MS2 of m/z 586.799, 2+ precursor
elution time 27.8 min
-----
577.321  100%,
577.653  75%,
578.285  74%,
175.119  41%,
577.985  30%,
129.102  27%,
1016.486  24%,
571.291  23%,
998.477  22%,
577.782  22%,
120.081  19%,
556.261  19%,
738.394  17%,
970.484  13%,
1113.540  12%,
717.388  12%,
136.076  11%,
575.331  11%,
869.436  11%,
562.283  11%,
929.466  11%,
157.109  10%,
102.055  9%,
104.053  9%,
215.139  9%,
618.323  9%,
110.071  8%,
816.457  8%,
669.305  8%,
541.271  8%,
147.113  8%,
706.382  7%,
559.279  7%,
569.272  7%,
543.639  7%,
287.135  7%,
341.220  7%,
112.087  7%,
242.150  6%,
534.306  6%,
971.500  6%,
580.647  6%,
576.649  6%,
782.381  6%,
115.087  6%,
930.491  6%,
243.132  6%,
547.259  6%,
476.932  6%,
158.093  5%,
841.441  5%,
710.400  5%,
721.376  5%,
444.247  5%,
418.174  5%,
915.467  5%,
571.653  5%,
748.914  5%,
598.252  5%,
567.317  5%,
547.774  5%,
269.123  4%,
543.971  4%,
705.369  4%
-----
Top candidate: RSFLAYMER
Confidence in the match: 99%
Not ruled out: none found
Matched intensity: 38%
Bond coverage: 7 of 8
Residues whose order the peaks leave open: S2-F3
Fragment assignments: {"578.285": "parent-NH3^2", "175.119": "y1", "1016.486": "y8", "998.477": "b8", "120.081": "F immonium", "738.394": "b6", "970.484": "a8", "136.076": "Y immonium", "575.331": "b5", "869.436": "b7", "157.109": "y1-H2O", "102.055": "E immonium", "104.053": "M immonium", "669.305": "y5", "287.135": "y2-NH3", "112.087": "R-NH3 immonium", "782.381": "y6", "158.093": "y1-NH3", "841.441": "a7", "710.400": "a6", "418.174": "y3-NH3"}

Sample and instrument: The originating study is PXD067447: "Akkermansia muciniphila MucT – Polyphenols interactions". This sample is of Akkermansia muciniphila ATCC BAA-835 origin. Sample conditions: strain: MucT (ATCC BAA-835); material: cells; medium: basal medium; treatment: vehicle control; time: 12 h. Proteolytic enzyme: trypsin. Fragment spectra were generated by HCD and measured on Orbitrap Exploris 480.